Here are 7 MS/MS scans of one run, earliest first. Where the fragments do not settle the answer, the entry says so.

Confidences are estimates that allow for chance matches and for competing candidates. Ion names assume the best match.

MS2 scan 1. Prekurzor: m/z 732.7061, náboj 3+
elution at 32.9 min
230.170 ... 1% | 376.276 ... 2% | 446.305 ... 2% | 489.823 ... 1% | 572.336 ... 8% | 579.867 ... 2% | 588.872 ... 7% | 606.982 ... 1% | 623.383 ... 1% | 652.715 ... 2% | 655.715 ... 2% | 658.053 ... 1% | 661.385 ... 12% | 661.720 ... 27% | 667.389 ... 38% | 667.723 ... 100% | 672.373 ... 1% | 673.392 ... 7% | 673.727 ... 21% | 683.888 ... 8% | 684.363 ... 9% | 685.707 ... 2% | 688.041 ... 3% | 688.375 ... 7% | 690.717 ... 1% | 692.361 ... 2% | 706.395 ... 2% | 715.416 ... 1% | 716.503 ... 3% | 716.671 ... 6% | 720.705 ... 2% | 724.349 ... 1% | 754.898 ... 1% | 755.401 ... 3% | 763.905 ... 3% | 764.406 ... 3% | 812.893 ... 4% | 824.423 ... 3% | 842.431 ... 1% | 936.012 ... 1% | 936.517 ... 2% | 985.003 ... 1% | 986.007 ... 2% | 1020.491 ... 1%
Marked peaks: 376.276 is y1 +K(+229.16); 446.305 is y4^2+ +SAK(+229.16); 489.823 is y5^2+ +S; 588.872 is y7^2+ +PT; 672.373 is y8^2+ +S(+79.97); 812.893 is y11^2+ +GGS(+79.97); 572.336 is b3 +(+229.16)-ARD; 716.503 is y2-NH3; 579.867 is y7-H2O^2+; 623.383 is y8-H3PO4^2+; 763.905 is y11-H3PO4^2+; 755.401 is b6-H3PO4; 230.170 is whole tag; 764.406 is y11-H3PO4^2+ isotope
Putative IDs:
1. (+229.16)-ARDGGS(+79.97)S(+79.97)PTSSAK(+229.16)K(+229.16)	40%
2. (+229.16)-ARDGGS(+79.97)SPT(+79.97)SSAK(+229.16)K(+229.16)	30%
3. (+229.16)-ARDGGS(+79.97)SPTS(+79.97)SAK(+229.16)K(+229.16)	15%
Same sequence; the site is what is uncertain.
Precursor neutral mass: 2195.096 Da

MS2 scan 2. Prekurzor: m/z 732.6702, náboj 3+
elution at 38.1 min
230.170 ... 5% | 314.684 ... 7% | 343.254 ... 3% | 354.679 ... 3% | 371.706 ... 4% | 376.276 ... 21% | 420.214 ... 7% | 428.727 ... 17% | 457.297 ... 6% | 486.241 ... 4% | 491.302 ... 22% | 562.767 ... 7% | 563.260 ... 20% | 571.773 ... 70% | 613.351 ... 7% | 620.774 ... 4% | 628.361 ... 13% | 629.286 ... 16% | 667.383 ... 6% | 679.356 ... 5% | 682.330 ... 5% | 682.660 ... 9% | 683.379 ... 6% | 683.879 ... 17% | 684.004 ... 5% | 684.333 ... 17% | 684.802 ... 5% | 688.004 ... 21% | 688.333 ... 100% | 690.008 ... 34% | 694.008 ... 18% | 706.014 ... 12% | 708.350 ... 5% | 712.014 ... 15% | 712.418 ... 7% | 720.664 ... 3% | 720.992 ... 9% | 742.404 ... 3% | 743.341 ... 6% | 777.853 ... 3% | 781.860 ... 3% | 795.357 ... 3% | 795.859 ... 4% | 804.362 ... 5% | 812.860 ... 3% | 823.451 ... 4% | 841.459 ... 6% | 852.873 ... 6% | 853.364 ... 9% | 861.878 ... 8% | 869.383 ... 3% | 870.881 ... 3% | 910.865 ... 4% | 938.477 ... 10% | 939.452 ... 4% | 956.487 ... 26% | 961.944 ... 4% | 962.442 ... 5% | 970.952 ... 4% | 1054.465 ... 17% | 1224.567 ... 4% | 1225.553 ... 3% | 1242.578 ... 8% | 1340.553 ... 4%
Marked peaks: 376.276 is y1 +K(+229.16); 491.302 is y2 +D; 628.361 is y3 +H; 314.684 is y3^2+; 742.404 is y4 +N; 371.706 is y4^2+; 428.727 is y5^2+ +N; 486.241 is y6^2+ +D; 571.773 is y8^2+ +GN; 629.286 is y9^2+ +D; 743.341 is y11^2+ +VE; 343.254 is b1 +(+229.16)-L; 457.297 is b2 +N; 1054.465 is b7; 1340.553 is b10 +GND; 910.865 is b14^2+; 420.214 is y5-NH3^2+; 562.767 is y8-H2O^2+; 563.260 is y8-NH3^2+; 620.774 is y9-NH3^2+; 684.802 is y10-H2O^2+; 777.853 is y12-H3PO4^2+; 613.351 is b4-H3PO4; 712.418 is b5-H3PO4; 841.459 is b6-H3PO4; 956.487 is b7-H3PO4; 1242.578 is b10-H3PO4; 804.362 is b13-H3PO4^2+; 861.878 is b14-H3PO4^2+; 230.170 is whole tag
Putative IDs:
1. (+229.16)-LNSS(+79.97)VEDGNDNNHDK(+229.16)	90%
2. (+229.16)-LNS(+79.97)SVEDGNDNNHDK(+229.16)	10%
Same sequence; the site is what is uncertain.
Calculated mass: 2194.9898 Da
Intensity explained: 48%
Cleavages seen: 11 of 14
Precursor neutral mass: 2194.989 Da

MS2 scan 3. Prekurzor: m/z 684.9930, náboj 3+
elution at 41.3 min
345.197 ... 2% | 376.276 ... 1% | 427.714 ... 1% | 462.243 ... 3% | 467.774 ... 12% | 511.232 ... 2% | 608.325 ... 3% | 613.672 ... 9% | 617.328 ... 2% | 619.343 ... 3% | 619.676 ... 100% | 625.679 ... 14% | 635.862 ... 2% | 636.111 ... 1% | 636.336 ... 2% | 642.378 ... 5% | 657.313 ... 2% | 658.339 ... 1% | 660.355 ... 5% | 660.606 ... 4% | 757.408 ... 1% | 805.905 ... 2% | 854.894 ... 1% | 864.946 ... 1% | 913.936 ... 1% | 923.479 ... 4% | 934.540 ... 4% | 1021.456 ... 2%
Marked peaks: 376.276 is y1 +K(+229.16); 642.378 is y3 +HE; 757.408 is y4 +D; 1021.456 is y6 +PS(+79.97); 511.232 is y6^2+; 854.894 is y9^2+ +K(+229.16)YS(+79.97); 345.197 is b1 +(+229.16)-D; 923.479 is y6-H3PO4; 462.243 is y6-H3PO4^2+; 805.905 is y9-H3PO4^2+; 934.540 is b4-H3PO4; 467.774 is b4-H3PO4^2+; 657.313 is b7-H3PO4^2+
Putative IDs:
1. (+229.16)-DK(+229.16)YS(+79.97)PS(+79.97)DHEK(+229.16)	99%
Calculated mass: 2051.9575 Da
Intensity explained: 21%
Cleavages seen: 5 of 9
Precursor neutral mass: 2051.957 Da

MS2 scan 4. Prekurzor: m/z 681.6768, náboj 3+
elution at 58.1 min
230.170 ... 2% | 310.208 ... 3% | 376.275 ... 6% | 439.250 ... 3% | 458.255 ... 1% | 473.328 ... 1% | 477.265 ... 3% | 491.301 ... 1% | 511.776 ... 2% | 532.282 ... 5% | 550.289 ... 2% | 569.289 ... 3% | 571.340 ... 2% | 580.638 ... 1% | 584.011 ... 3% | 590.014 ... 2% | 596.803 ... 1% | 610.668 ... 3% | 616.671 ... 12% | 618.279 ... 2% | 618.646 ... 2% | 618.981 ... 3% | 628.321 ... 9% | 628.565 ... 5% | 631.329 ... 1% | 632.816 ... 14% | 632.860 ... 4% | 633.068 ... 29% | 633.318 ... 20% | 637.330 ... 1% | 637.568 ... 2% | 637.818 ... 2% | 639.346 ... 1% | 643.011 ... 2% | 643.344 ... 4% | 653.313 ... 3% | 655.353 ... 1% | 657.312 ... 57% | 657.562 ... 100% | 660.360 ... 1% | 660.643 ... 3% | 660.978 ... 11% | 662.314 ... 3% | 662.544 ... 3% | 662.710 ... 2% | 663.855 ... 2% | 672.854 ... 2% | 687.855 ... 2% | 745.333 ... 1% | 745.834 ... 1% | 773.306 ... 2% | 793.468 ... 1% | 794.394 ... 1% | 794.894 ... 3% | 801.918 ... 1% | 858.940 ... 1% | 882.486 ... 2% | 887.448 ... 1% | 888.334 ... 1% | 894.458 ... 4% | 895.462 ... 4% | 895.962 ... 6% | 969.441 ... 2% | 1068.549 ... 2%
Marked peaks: 376.275 is y1 +K(+229.16); 310.208 is y3^2+ +SR; 439.250 is y5^2+ +EE; 532.282 is y7^2+ +GE; 596.803 is y8^2+ +E; 458.255 is b2 +(+229.16)-NN; 571.340 is b3 +I; 687.855 is y10-H3PO4^2+; 882.486 is b6-H3PO4; 1068.549 is b8-H3PO4; 230.170 is whole tag
Putative IDs:
1. (+229.16)-NNIIS(+79.97)EGEEESRK(+229.16)	90%
Calculated mass: 2042.0087 Da
Intensity explained: 7%
Cleavages seen: 7 of 12
Precursor neutral mass: 2042.009 Da

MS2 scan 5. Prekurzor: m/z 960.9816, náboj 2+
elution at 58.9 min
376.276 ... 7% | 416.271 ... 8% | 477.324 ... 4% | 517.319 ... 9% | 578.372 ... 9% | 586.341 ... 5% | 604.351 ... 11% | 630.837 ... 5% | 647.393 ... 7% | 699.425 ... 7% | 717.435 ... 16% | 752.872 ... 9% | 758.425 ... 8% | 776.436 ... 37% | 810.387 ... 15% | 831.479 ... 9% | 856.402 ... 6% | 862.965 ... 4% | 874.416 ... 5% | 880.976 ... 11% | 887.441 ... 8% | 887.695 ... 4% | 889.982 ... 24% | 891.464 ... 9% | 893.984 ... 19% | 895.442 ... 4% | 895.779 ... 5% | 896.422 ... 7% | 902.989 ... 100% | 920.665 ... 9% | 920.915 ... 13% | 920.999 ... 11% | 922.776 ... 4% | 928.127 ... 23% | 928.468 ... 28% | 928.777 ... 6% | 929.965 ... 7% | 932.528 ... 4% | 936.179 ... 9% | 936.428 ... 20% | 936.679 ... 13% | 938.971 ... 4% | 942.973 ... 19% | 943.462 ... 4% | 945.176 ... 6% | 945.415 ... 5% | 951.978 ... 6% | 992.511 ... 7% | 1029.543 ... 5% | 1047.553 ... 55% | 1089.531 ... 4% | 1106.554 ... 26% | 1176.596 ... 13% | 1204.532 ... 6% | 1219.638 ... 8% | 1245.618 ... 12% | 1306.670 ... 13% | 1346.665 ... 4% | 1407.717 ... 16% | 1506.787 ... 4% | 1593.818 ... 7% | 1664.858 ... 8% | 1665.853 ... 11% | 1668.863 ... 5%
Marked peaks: 376.276 is y1 +K(+229.16); 477.324 is y2 +T; 578.372 is y3 +T; 874.416 is y5 +ES(+79.97); 1204.532 is y8 +NTD; 416.271 is b2 +(+229.16)-SV; 517.319 is b3 +T; 604.351 is b4 +S; 717.435 is b5 +I; 831.479 is b6 +N; 932.528 is b7 +T; 1047.553 is b8 +D; 1176.596 is b9 +E; 647.393 is y4-H3PO4; 776.436 is y5-H3PO4; 856.402 is y5-H2O; 891.464 is y6-H3PO4; 992.511 is y7-H3PO4; 1106.554 is y8-H3PO4; 1219.638 is y9-H3PO4; 1306.670 is y10-H3PO4; 1407.717 is y11-H3PO4; 1506.787 is y12-H3PO4; 586.341 is b4-H2O; 699.425 is b5-H2O; 1029.543 is b8-H2O; 1245.618 is b10-H3PO4; 1346.665 is b11-H3PO4; 951.978 is precursor-H2O^2+
Putative IDs:
1. (+229.16)-SVTSINTDES(+79.97)TTK(+229.16)	95%
Calculated mass: 1919.9495 Da
Intensity explained: 43%
Cleavages seen: 11 of 12
Precursor neutral mass: 1919.949 Da

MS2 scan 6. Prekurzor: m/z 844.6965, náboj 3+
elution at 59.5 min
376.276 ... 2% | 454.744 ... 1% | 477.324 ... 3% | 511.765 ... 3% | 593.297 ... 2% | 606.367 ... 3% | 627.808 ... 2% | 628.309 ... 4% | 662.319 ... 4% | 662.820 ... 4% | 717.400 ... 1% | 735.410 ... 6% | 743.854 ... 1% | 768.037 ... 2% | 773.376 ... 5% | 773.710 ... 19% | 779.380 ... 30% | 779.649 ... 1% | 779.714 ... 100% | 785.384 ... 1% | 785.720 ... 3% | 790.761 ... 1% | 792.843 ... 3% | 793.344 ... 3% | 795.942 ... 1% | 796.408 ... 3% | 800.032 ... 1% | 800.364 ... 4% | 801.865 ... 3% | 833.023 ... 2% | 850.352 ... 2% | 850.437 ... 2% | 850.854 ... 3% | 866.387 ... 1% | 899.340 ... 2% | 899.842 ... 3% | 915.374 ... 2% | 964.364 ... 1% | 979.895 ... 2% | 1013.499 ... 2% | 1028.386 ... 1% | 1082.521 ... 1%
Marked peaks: 376.276 is y1 +K(+229.16); 477.324 is y2 +T; 606.367 is y3 +E; 735.410 is y4 +E; 850.437 is y5 +D; 1013.499 is y6 +Y; 454.744 is b6^2+; 511.765 is b7^2+ +N; 593.297 is b8^2+ +Y; 899.340 is b12^2+; 1028.386 is b14^2+ +EE; 717.400 is y4-H2O; 1082.521 is y7-H3PO4; 627.808 is b9-H3PO4^2+; 792.843 is b11-H3PO4^2+; 850.352 is b12-H3PO4^2+; 628.309 is b9-H3PO4^2+ isotope; 793.344 is b11-H3PO4^2+ isotope; 850.854 is b12-H3PO4^2+ isotope; 899.842 is b12^2+ isotope
Putative IDs:
1. (+229.16)-RYSNSANYS(+79.97)S(+79.97)YDEETK(+229.16)	98%
Calculated mass: 2531.0660 Da
Intensity explained: 21%
Cleavages seen: 9 of 15
Precursor neutral mass: 2531.068 Da

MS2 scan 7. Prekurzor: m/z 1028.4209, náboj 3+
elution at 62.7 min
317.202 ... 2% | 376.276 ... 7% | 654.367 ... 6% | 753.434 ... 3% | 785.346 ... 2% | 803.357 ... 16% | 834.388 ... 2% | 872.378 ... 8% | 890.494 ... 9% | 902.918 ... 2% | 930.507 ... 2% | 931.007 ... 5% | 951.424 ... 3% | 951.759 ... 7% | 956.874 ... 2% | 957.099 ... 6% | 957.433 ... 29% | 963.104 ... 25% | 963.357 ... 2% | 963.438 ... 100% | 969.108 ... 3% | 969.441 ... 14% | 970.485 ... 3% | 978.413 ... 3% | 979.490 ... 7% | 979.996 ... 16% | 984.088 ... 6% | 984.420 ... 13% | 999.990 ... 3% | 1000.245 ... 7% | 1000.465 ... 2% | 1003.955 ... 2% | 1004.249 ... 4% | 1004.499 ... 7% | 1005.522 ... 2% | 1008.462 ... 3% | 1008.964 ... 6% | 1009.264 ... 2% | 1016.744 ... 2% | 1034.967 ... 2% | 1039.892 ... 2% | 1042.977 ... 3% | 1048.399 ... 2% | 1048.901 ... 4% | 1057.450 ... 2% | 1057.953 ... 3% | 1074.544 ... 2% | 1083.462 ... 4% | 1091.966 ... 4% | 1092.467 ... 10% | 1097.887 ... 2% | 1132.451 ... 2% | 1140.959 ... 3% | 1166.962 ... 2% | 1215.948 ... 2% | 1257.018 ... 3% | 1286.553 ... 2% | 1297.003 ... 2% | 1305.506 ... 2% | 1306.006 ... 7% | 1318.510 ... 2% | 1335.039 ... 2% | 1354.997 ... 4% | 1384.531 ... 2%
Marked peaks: 376.276 is y1 +K(+229.16); 654.367 is y3 +YD; 753.434 is y4 +V; 890.494 is y5 +H; 1005.522 is y6 +D; 1057.450 is y15^2+; 1140.959 is y16^2+ +S(+79.97); 317.202 is b1 +(+229.16)-S; 803.357 is b5; 1318.510 is b9; 1074.544 is y7-H3PO4; 834.388 is y12-H3PO4^2+; 902.918 is y13-H3PO4^2+; 1008.462 is y15-H3PO4^2+; 1091.966 is y16-H3PO4^2+; 1132.451 is y16-NH3^2+; 1335.039 is y20-H3PO4^2+; 785.346 is b5-H2O; 872.378 is b6-H3PO4; 1048.399 is b16-H3PO4^2+; 1305.506 is b20-H3PO4^2+; 1008.964 is y15-H3PO4^2+ isotope; 1048.901 is b16-H3PO4^2+ isotope; 1057.953 is y15^2+ isotope; 1092.467 is y16-H3PO4^2+ isotope
Putative IDs:
1. (+229.16)-SPC(+57.02)NDS(+79.97)PNHSFNNMS(+79.97)DHVYDK(+229.16)	75%
2. (+229.16)-SPC(+57.02)NDS(+79.97)PNHS(+79.97)FNNMSDHVYDK(+229.16)	25%
Same sequence; the site is what is uncertain.
Precursor neutral mass: 3082.241 Da

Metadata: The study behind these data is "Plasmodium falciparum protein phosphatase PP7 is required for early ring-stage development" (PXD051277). Material from Plasmodium falciparum 3D7 was analysed. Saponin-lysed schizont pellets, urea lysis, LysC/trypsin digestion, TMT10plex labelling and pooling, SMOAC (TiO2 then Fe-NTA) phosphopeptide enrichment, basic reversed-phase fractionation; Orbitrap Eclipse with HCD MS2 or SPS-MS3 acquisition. Digestion protease: trypsin. Spectra were recorded on Orbitrap Eclipse using CID fragmentation.